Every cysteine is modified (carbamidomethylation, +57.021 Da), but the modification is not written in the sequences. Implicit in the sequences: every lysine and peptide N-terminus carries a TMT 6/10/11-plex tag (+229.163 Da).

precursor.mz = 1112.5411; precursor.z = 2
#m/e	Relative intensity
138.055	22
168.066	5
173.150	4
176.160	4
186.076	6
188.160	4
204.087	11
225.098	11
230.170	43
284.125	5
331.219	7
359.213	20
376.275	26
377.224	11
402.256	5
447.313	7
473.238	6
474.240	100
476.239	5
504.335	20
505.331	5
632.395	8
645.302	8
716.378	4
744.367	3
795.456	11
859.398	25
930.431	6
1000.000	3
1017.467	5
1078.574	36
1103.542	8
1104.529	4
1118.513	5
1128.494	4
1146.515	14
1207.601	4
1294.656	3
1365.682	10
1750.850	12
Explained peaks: y1 (376.275), y2 (447.313), y3 (504.335), y4 (632.395), y5 (795.456), y8 (1078.574), y10 (1294.656), y11 (1365.682), y15 (1750.850), b1 (359.213), b2 (474.240), b4 (645.302), b5 (744.367), b6 (859.398), b7 (930.431), b8 (1017.467), b9 (1146.515), b9-H2O (1128.494), a1 (331.219), a5 (716.378), a9 (1118.513), prec-H2O^2+ (1103.542), internal EPG (284.125), tag ion (230.170)
ID: EN[+0.9840]GNVDASEPGEYQGAK (confidence 0.99)
Chemical formula: C88[13C]8H148N22[15N]2O36
Calculated monoisotopic mass: 2223.0697 Da
Precursor mass error: -0.9 ppm
Bond coverage: 13 of 16
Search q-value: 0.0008
Observed mass: 2223.068 Da
Order taken from the database: G3-N4, P10-E12

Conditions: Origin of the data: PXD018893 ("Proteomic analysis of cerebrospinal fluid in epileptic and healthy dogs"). The sample under study is from Canis lupus familiaris. Experimental condition: material: cerebrospinal fluid. Proteolytic enzyme: trypsin. MS/MS acquired on Q Exactive Plus.